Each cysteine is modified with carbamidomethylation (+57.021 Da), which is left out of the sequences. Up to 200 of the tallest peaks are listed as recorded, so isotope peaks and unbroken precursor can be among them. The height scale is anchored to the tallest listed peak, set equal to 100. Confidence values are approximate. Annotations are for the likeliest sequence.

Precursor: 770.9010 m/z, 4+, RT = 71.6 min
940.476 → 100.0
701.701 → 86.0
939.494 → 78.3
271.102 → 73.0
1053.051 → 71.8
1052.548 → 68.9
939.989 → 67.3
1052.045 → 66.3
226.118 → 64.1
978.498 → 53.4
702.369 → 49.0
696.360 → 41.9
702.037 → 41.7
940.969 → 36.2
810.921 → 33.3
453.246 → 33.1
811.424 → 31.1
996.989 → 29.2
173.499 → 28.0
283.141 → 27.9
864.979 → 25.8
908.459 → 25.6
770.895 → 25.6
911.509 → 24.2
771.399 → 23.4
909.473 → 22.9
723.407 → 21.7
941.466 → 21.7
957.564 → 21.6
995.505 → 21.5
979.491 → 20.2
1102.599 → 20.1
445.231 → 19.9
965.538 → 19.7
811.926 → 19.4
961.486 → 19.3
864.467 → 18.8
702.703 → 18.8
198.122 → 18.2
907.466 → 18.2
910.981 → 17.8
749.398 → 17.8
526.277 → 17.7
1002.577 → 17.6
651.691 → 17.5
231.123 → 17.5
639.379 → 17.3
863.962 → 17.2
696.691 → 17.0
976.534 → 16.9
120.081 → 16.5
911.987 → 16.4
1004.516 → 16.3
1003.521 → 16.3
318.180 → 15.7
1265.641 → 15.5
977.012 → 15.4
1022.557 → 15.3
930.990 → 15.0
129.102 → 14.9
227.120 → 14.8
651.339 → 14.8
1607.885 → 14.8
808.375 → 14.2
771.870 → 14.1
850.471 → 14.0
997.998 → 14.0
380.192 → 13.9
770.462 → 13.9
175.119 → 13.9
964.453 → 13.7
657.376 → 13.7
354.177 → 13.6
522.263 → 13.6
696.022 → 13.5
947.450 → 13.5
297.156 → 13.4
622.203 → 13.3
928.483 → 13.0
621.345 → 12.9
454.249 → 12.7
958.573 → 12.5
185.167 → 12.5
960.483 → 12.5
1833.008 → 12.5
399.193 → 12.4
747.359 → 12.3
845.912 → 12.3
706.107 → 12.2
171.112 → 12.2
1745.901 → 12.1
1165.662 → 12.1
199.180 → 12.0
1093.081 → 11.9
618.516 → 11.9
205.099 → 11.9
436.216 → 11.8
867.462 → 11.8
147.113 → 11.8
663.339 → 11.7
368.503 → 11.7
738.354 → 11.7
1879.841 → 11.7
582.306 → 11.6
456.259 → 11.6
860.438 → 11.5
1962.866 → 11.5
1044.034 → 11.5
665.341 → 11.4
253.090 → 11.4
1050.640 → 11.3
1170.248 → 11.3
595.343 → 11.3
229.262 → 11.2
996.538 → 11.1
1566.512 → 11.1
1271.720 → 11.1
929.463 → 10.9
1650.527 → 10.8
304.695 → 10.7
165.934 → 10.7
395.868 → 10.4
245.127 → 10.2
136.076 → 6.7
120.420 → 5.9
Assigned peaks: y2 271.102 | y3 399.193 | y10 1271.720 | y13(2+) 810.921 | y14(2+) 867.462 | y15(2+) 910.981 | y16(2+) 939.494 | y17(2+) 1003.521 | y18(2+) 1052.045 | y18(3+) 701.701 | b2 171.112 | b5 453.246 | b7 621.345 | b8 749.398 | b10 907.466 | b11 978.498 | y2-H2O 253.090 | y16-NH3(2+) 930.990 | b5-NH3 436.216 | b11-H2O 960.483 | b11-NH3 961.486 | precursor(4+) 770.895 | internal AGP 226.118 | internal GPQ 283.141 | internal QPA 297.156 | internal AGPQ 354.177 | internal GPQP 380.192 | internal PQPAQ 522.263 | imm F 120.081 | imm Y 136.076 | internal AGP iso1 227.120 | b5 iso1 454.249 | y18(3+) iso1 702.037 | y18(3+) iso2 702.369 | y18(3+) iso3 702.703 | y13(2+) iso1 811.424 | y13(2+) iso2 811.926 | y16(2+) iso1 939.989 | y18(2+) iso1 1052.548 | y18(2+) iso2 1053.051
Match: VAGPQPAQTGAPQGSLGEYLFERLTLKHD
Match confidence: very high, 99%
Modified residues: none
Share of listed intensity explained: 46%
Bonds covered: 14 of 28
Order not shown by the fragments: V1-A2, G3-Q5, P6-A7, T9-G10, G17-Y19, L20-L26, H28-D29

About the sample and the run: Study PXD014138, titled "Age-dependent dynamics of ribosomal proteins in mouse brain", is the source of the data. Sample source (organism): Mus musculus. Sample conditions: strain: CD-1 IGS. Digested with trypsin. Instrument for these spectra: Orbitrap Fusion.